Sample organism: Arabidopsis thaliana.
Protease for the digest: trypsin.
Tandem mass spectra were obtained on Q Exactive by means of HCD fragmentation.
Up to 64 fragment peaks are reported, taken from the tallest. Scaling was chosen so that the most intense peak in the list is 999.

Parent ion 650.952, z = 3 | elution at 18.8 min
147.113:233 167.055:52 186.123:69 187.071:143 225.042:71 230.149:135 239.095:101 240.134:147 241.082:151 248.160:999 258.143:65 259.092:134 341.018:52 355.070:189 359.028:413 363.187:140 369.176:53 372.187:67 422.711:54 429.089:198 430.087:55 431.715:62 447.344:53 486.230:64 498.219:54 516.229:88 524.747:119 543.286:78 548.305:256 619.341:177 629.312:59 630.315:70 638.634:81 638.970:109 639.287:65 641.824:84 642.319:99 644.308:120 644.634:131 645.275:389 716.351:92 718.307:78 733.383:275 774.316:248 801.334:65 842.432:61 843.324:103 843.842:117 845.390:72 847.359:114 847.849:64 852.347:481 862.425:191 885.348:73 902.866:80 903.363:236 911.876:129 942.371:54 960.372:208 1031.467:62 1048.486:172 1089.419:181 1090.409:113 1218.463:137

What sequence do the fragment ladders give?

The precursor at m/z 650.952, charge 3+, has a neutral mass of 1949.834 Da.

Reading the y ions from the C-terminus, with water plus a proton (19.018) as the start:
y1 147.113: +128.095 = K
y2 248.160: +101.047 = T
y3 363.187: +115.027 = D
y5 548.305: +185.118 = a gap consistent with G + K
y6 619.341: +71.036 = A
y7 733.383: +114.042 = N
y8 862.425: +129.042 = E
y ion 1048.486: +186.061 = a gap consistent with W, or A + D, or E + G
The gap from the last y ion to the whole peptide (MH+) is 902.36, which corresponds to a gap, not read here

Stepping through the b ions from the N-terminus, beginning from a proton (1.007):
b2 258.143: +257.136 = a gap consistent with A + W, or E + K, or R + T
b4 516.229: +258.086 = possibly E + E
b5 645.275: +129.046 = E
b6 774.316: +129.041 = E
b7 903.363: +129.047 = E
b8 960.372: +57.009 = G
b9 1089.419: +129.047 = E
b10 1218.463: +129.044 = E

Combined: <257.136><258.086>EEEGEENA<185.118>DTK. These steps give only the mass of each gap.

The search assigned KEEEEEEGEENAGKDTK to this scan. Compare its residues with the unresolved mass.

257.136 Da is KE, whose residues add up to 257.138.
258.086 Da is EE, whose residues add up to 258.085.
185.118 Da is GK, whose residues add up to 185.116.
Whole peptide: calculated 1949.834 Da, measured 1949.834.

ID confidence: very strong, 99%
Fragment assignments:
- 147.113: y1
- 248.160: y2
- 363.187: y3
- 548.305: y5
- 619.341: y6
- 733.383: y7
- 862.425: y8
- 431.715: y8++
- 1048.486: y10
- 524.747: y10++
- 718.307: y13++
- 847.359: y15++
- 911.876: y16++
- 258.143: b2
- 516.229: b4
- 645.275: b5
- 774.316: b6
- 903.363: b7
- 960.372: b8
- 1089.419: b9
- 1218.463: b10
- 852.347: b15++
- 902.866: b16++
- 716.351: y7-NH3
- 845.390: y8-NH3
- 422.711: y8-H2O++
- 1031.467: y10-NH3
- 240.134: b2-H2O
- 369.176: b3-H2O
- 498.219: b4-H2O
- 885.348: b7-H2O
- 942.371: b8-H2O
- 843.842: b15-NH3++
- 230.149: a2
- 186.123: internal GK
- 187.071: internal EG
- 241.082: internal EE-H2O
- 259.092: internal EE
- 372.187: internal AGKD